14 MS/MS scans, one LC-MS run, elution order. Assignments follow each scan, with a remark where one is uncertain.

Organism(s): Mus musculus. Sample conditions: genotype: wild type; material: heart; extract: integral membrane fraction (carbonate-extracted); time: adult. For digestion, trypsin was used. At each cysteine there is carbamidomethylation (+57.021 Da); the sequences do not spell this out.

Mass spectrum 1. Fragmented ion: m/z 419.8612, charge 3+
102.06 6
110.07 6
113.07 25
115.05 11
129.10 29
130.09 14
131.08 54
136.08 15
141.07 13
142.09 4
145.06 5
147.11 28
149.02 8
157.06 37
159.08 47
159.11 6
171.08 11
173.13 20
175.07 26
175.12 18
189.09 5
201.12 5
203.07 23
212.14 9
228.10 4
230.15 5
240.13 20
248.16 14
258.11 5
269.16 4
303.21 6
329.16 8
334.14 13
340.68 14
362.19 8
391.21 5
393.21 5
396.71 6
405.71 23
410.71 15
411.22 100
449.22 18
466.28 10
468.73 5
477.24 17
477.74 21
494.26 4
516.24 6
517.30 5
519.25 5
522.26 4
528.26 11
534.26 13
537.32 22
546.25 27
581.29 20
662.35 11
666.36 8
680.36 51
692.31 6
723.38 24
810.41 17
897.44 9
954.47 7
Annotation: 102.06 imm E; 136.08 imm Y; 175.07 a2; 175.12 y1; 203.07 b2; 258.11 internal GEA; 269.16 y4^2; 303.21 y2; 362.19 y6^2; 396.71 y7-H2O^2; 405.71 y7^2; 449.22 y8^2; 466.28 y3; 468.73 y9-H2O^2; 477.74 y9^2; 519.25 y10-H2O^2; 528.26 y10^2; 537.32 y4; 666.36 y5; 723.38 y6; 810.41 y7; 897.44 y8; 954.47 y9
Possible peptides:
  SDTGSSGEAYKR	99%

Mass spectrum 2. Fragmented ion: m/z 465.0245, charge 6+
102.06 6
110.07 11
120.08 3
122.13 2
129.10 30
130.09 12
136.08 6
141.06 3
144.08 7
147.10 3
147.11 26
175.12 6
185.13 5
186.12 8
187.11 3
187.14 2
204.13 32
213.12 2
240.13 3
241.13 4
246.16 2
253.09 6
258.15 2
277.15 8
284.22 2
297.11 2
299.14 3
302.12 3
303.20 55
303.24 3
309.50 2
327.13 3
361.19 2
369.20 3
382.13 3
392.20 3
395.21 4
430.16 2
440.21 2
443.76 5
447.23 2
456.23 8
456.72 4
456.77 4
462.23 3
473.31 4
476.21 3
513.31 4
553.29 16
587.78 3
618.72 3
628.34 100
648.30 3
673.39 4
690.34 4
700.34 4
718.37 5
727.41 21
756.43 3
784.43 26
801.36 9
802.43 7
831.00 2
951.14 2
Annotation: 102.06 imm E; 110.07 imm H; 136.08 imm Y; 175.12 y1; 253.09 b2; 277.15 y5^2; 309.50 y8^3; 369.20 y3; 382.13 b3; 395.21 y7^2; 456.23 y4; 553.29 y5; 618.72 b10^2
Possible peptides:
  DHEHKDDEDDSEEDYHHVPSHGR	90%
Apparently also in the isolation window: TRLAADVGK, charge 2, m/z 465.77; its peaks: 147.11 y1; 204.13 y2; 303.20 y3; 513.31 b5; 628.34 b6; 673.39 y7; 727.41 b7; 784.43 b8

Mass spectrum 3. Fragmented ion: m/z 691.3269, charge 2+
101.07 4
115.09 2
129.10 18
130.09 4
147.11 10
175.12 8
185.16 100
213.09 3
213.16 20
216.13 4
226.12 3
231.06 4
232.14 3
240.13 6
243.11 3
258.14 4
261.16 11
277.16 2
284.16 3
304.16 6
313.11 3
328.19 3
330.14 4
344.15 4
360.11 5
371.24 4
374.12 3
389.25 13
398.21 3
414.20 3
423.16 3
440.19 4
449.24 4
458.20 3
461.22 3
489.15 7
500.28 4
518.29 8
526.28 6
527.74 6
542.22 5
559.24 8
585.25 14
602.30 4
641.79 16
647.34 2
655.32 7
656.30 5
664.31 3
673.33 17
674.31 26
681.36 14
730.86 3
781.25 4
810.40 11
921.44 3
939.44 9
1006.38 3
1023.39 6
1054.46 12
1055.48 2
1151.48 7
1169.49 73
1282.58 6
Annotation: 129.10 y1-H2O; 130.09 y1-NH3; 147.11 y1; 185.16 a2; 213.16 b2; 231.06 internal DD; 240.13 internal EK-H2O; 258.14 internal EK; 261.16 y2; 328.19 b3; 344.15 internal IDD; 360.11 internal DDE; 371.24 y3-H2O; 374.12 internal DEE; 389.25 y3; 461.22 y7-H2O^2; 489.15 internal DDEE; 500.28 y4-H2O; 518.29 y4; 527.74 y8^2; 585.25 y9^2; 641.79 y10^2; 681.36 y5; 810.40 y6; 921.44 y7-H2O; 939.44 y7; 1054.46 y8; 1151.48 y9-H2O; 1169.49 y9; 1282.58 y10
Possible peptides:
  VIDDEEYEKNK	99%

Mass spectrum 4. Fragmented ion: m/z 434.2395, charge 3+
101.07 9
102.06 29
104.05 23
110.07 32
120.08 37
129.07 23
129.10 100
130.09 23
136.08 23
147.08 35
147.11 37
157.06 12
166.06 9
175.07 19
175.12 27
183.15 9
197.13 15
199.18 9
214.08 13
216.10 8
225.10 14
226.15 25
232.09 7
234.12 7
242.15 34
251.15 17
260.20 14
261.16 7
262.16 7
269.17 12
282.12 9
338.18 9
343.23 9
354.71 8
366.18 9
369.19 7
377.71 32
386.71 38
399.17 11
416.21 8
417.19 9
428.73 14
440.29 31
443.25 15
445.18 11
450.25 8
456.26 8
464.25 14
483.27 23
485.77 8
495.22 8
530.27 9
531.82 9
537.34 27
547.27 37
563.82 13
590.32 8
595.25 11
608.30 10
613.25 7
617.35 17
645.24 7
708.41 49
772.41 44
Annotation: 101.07 imm Q; 104.05 imm M; 147.08 a2; 157.06 b2-H2O; 175.07 b2; 175.12 y1; 214.08 b3-H2O; 216.10 internal SGA; 232.09 b3; 242.15 internal GAL; 338.18 y5^2; 354.71 y6-CH4SO^2; 386.71 y6^2; 443.25 y7^2; 483.27 y4-CH4SO; 531.82 y10-CH4SO^2; 547.27 y4; 563.82 y10^2; 708.41 y6-CH4SO; 772.41 y6
Possible peptides:
  SSGALLPKPQM[+15.9949]R	99%

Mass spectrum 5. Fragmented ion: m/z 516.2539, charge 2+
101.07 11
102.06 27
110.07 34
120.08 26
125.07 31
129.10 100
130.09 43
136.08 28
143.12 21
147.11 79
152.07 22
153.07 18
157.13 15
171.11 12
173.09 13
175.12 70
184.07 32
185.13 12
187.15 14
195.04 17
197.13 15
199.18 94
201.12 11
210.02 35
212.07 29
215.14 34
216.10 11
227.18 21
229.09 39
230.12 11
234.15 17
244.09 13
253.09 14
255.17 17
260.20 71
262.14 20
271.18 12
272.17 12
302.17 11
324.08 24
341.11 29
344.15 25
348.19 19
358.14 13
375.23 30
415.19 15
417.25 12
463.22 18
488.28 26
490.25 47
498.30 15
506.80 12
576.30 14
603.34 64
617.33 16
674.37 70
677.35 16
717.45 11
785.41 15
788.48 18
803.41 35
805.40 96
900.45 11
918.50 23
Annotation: 102.06 imm E; 129.10 y1-H2O; 130.09 y1-NH3; 147.11 y1; 212.07 b2-NH3; 229.09 b2; 260.20 y2; 302.17 y5^2; 341.11 b3-NH3; 344.15 internal LDD; 358.14 b3; 375.23 y3; 490.25 y4; 603.34 y5; 674.37 y6; 785.41 y7-H2O; 803.41 y7
Possible peptides:
  NNEALDDLK	99%

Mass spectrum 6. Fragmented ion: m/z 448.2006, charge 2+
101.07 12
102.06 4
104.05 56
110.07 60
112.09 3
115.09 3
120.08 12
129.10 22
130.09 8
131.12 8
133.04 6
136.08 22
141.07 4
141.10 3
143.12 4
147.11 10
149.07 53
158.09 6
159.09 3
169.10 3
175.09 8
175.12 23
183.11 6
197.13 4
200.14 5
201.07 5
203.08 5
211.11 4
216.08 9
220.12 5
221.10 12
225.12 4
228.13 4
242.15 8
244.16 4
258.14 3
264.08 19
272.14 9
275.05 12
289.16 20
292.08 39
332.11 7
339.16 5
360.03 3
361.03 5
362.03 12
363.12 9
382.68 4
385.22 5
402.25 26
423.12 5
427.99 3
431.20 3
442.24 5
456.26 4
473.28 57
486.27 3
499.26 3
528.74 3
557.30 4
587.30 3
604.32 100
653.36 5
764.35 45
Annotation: 104.05 imm M; 112.09 imm R-NH3; 133.04 imm C(cam); 158.09 y1-NH3; 175.09 internal MA-CO; 175.12 y1; 203.08 internal MA; 228.13 internal LGG; 242.15 internal ALG; 264.08 a2; 272.14 y3-NH3; 289.16 y3; 292.08 b2; 363.12 internal CMA; 382.68 y7^2; 385.22 y4-NH3; 402.25 y4; 423.12 b3; 456.26 y5-NH3; 473.28 y5; 587.30 y6-NH3; 604.32 y6; 764.35 y7
Possible peptides:
  MCMALGGR	99%

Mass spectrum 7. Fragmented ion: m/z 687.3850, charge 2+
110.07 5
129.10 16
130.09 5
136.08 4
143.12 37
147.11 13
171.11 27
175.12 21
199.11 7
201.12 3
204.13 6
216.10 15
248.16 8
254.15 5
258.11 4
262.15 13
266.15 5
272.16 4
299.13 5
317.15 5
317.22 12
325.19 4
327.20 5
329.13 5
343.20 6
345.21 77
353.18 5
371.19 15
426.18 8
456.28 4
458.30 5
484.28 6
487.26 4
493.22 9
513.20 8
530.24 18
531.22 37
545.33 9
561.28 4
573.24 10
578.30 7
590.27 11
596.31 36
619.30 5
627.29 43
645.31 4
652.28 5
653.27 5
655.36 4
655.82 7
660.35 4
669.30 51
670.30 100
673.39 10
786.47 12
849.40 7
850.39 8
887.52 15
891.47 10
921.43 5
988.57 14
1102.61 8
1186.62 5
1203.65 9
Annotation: 129.10 y1-H2O; 130.09 y1-NH3; 143.12 a2; 147.11 y1; 171.11 b2; 248.16 y2; 254.15 b3-H2O; 272.16 b3; 299.13 internal TNT-H2O; 317.15 internal TNT; 325.19 internal TLQ-H2O; 327.20 y3-H2O; 343.20 internal TLQ; 345.21 y3; 458.30 y4; 487.26 b5; 545.33 y5; 673.39 y6; 786.47 y7; 887.52 y8; 988.57 y9; 1102.61 y10; 1186.62 y11-NH3; 1203.65 y11
Possible peptides:
  AVTNTTLQSIPTK	99%

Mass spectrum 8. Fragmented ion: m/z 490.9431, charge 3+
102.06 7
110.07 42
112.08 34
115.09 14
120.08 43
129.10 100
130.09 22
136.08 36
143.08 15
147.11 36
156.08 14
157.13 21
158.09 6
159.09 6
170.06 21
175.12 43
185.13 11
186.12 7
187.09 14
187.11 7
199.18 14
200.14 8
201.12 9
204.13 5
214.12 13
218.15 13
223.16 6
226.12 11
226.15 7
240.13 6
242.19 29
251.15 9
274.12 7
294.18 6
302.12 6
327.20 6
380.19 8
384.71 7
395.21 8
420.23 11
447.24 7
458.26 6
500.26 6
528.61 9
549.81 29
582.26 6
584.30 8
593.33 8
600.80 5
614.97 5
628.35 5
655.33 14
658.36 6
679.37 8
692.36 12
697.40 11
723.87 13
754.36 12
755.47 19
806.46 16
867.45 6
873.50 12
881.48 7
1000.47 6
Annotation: 102.06 imm E; 129.10 y1-H2O; 130.09 y1-NH3; 147.11 y1; 157.13 a2; 185.13 b2; 200.14 y2-H2O; 201.12 y2-NH3; 218.15 y2; 549.81 y10^2; 593.33 y11^2; 655.33 b7; 679.37 y13^2; 873.50 y8
Possible peptides:
  LATSPQGLLKEDAK	99%

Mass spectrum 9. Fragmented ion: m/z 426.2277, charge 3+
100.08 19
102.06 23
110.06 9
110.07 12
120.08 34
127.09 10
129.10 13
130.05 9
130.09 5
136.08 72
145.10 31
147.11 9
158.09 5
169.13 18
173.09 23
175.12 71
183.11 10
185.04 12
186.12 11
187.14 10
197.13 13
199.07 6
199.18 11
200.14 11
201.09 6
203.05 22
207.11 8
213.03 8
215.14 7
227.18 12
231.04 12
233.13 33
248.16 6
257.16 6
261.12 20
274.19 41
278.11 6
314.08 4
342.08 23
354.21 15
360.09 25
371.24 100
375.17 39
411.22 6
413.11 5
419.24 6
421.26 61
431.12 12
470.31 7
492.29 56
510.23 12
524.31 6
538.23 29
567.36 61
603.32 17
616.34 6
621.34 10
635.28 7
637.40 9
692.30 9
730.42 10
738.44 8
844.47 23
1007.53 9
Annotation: 136.08 imm Y; 145.10 a2; 158.09 y1-NH3; 169.13 internal PV-CO; 173.09 b2; 175.12 y1; 186.12 y3^2; 197.13 internal PV; 233.13 internal PY-CO; 257.16 y2-NH3; 261.12 internal PY; 274.19 y2; 278.11 internal YN; 354.21 y3-NH3; 371.24 y3; 375.17 internal PYN; 470.31 y4; 538.23 internal PYNY; 567.36 y5; 603.32 y10^2; 635.28 internal PYNYP; 692.30 b6-H2O; 730.42 y6; 844.47 y7; 1007.53 y8
Possible peptides:
  ATPYNYPVPVR	99%

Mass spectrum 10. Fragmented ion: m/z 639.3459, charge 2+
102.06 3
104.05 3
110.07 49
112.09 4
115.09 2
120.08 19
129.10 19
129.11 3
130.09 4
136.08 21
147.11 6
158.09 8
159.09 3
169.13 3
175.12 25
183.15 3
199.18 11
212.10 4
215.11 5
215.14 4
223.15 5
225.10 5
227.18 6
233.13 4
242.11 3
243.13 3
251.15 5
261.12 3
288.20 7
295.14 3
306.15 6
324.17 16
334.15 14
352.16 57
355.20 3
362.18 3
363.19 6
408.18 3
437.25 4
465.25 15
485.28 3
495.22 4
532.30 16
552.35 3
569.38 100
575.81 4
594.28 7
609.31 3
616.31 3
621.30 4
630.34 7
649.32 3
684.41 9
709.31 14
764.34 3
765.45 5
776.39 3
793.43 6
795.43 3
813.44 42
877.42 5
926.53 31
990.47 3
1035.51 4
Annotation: 112.09 imm R-NH3; 129.11 imm R; 136.08 imm Y; 158.09 y1-NH3; 175.12 y1; 288.20 y2; 630.34 parent-H2O^2; 877.42 b7; 990.47 b8
Possible peptides:
  QLDQQYTILR	45%

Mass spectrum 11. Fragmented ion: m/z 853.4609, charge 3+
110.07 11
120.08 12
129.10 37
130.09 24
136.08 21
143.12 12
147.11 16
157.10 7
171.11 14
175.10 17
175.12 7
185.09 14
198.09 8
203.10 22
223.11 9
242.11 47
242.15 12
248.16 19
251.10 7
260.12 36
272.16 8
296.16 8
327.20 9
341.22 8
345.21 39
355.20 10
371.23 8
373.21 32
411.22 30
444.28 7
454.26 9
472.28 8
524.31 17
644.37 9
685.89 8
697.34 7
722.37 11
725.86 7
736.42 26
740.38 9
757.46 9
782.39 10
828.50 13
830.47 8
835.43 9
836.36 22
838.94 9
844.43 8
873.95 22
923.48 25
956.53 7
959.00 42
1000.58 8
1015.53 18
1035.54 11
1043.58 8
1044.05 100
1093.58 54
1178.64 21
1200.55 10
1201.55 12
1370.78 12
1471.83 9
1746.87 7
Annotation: 110.07 imm H; 129.10 y1-H2O; 130.09 y1-NH3; 136.08 imm Y; 143.12 internal GL-CO; 147.11 y1; 157.10 internal VG; 171.11 internal GL; 175.10 a2; 185.09 b2-H2O; 203.10 b2; 242.11 b3-H2O; 242.15 internal GLA; 248.16 y2; 260.12 b3; 272.16 internal TGL; 327.20 internal GLVG; 341.22 internal VGLA; 345.21 a4; 355.20 b4-H2O; 371.23 internal TGLV; 373.21 b4; 411.22 y3; 444.28 a5; 454.26 b5-H2O; 472.28 b5; 524.31 y4; 685.89 y11^2; 736.42 y12^2; 873.95 y14^2; 923.48 y15^2; 959.00 y16^2; 1035.54 y18-NH3^2; 1044.05 y18^2; 1093.58 y19^2; 1178.64 y21^2; 1370.78 y11; 1471.83 y12
Possible peptides:
  TTGLVGLAVCDTPHERLTILYTK	99%

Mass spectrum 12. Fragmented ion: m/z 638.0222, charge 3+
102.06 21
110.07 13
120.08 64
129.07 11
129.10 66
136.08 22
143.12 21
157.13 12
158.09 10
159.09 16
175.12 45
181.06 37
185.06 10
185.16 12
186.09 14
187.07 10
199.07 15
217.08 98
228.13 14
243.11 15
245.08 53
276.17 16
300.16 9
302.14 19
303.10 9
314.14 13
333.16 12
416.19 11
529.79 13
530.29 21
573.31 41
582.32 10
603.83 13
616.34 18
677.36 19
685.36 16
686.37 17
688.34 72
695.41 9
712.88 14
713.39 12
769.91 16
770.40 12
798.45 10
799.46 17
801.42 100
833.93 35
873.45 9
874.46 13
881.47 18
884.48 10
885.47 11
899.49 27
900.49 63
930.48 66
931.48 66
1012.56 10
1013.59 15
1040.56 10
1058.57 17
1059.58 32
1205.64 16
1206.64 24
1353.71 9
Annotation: 102.06 imm E; 129.10 a2; 158.09 y1-NH3; 175.12 y1; 228.13 b3; 300.16 internal IGE; 573.31 y5; 582.32 b7-H2O; 688.34 y6; 695.41 b8-H2O; 801.42 y7; 881.47 b10-H2O; 899.49 b10; 900.49 y8; 1012.56 b11; 1013.59 y9
Possible peptides:
  VGATLTGIGELVLDNNAVR	90%

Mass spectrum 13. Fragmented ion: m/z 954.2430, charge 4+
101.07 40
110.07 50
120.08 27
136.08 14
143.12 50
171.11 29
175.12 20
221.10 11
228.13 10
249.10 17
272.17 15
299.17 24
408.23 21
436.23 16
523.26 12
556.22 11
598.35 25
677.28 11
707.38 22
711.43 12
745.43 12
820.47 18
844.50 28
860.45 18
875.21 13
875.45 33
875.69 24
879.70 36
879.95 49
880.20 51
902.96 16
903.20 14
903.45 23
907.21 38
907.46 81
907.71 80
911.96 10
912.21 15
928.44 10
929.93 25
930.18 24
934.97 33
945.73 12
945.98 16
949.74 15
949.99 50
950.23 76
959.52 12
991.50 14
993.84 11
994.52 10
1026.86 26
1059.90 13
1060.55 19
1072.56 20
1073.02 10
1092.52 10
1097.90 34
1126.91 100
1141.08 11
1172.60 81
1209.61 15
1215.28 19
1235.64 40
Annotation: 101.07 imm Q; 110.07 imm H; 120.08 imm F; 143.12 a2; 171.11 b2; 175.12 y1; 228.13 internal VQ; 272.17 y2; 299.17 b3; 408.23 a4; 436.23 b4; 523.26 b5; 745.43 y6; 844.50 y7; 860.45 b22^3; 879.70 y29^4; 879.95 y29^4 isotope; 880.20 y29^4 2nd isotope; 934.97 y15^2; 949.74 parent-H2O^4; 949.99 parent-NH3^4; 950.23 parent-NH3^4 isotope; 959.52 y8; 993.84 y24^3; 1026.86 y25^3; 1059.90 y26^3; 1092.52 y17^2; 1097.90 y27^3; 1126.91 y28^3; 1172.60 y29^3; 1215.28 y30^3; 1235.64 y10
Possible peptides:
  AVQHSNVVINLIGREWETRNFDFEDVFVNIPR	90%

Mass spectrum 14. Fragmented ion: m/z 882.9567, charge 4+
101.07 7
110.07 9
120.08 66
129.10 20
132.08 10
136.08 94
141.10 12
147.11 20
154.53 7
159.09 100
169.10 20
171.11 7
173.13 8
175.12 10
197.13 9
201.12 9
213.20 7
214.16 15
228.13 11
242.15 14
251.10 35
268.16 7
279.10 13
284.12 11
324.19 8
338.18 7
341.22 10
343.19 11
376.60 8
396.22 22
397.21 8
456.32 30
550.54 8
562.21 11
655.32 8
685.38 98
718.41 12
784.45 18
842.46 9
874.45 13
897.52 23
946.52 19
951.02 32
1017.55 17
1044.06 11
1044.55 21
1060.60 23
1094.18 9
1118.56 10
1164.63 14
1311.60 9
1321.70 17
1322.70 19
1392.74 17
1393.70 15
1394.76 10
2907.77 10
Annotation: 101.07 imm Q; 110.07 imm H; 120.08 imm F; 136.08 imm Y; 141.10 internal PA-CO; 159.09 imm W; 169.10 internal PA; 171.11 internal AV; 175.12 y1; 197.13 internal VP; 214.16 internal QL-CO; 228.13 internal VQ; 242.15 internal QL; 251.10 a2; 268.16 internal PAV; 279.10 b2; 284.12 internal PDA; 338.18 y2; 341.22 internal VQL; 343.19 y5^2; 396.22 internal PAVQ; 562.21 b5; 685.38 y5; 784.45 y6; 897.52 y7; 951.02 y16^2; 1044.06 y17^2; 1060.60 y8; 1311.60 b11-H2O; 1321.70 y10; 1322.70 y10 isotope; 1392.74 y11
Possible peptides:
  DYPDALITNYYLWPAVQLANFYLVPLHYR	90%